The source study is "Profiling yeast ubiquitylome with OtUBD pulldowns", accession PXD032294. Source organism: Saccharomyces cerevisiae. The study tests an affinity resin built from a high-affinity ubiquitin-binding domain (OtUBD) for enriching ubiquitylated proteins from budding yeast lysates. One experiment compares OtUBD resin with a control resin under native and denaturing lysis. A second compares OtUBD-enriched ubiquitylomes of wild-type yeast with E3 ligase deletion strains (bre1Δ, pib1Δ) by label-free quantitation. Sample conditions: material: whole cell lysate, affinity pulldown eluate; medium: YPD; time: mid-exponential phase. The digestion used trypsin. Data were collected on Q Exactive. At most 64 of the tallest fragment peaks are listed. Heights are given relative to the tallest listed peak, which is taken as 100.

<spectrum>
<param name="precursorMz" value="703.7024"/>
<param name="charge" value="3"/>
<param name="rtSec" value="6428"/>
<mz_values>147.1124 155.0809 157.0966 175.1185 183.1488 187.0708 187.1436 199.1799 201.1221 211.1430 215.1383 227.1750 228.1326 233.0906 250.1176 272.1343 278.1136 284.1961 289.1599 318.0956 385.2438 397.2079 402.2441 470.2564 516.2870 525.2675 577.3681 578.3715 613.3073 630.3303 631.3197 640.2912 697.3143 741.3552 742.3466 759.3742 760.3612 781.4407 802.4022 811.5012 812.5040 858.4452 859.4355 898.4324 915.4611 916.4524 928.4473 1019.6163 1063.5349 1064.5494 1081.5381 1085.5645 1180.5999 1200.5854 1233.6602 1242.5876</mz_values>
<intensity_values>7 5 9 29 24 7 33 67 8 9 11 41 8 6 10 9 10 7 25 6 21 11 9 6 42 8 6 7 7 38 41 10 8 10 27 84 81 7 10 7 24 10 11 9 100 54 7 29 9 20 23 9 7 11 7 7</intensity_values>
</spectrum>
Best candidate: IIGTPIGEQN[Deamidated]GLGVENNINR, 40%
Observed mass: 2108.085 Da
Annotated peaks: 157.0966 = int(GV), 175.1185 = y1, 183.1488 = int(PI-CO), 187.0708 = int(GE), 199.1799 = a2, 211.1430 = int(PI), 227.1750 = b2, 228.1326 = int(NI), 272.1343 = y2-NH3, 284.1961 = b3, 289.1599 = y2, 385.2438 = b4, 397.2079 = int(PIGE), 402.2441 = y3, 516.2870 = y4, 525.2675 = int(PIGEQ), 577.3681 = b6-H2O, 613.3073 = y5-NH3, 630.3303 = y5, 640.2912 = int(PIGEQN[Deamidated]), 741.3552 = y6-H2O, 742.3466 = y6-NH3, 759.3742 = y6, 781.4407 = b8, 858.4452 = y7, 898.4324 = y8-NH3, 915.4611 = y8, 1063.5349 = b11-H2O, 1081.5381 = b11, 1085.5645 = y10, 1200.5854 = y11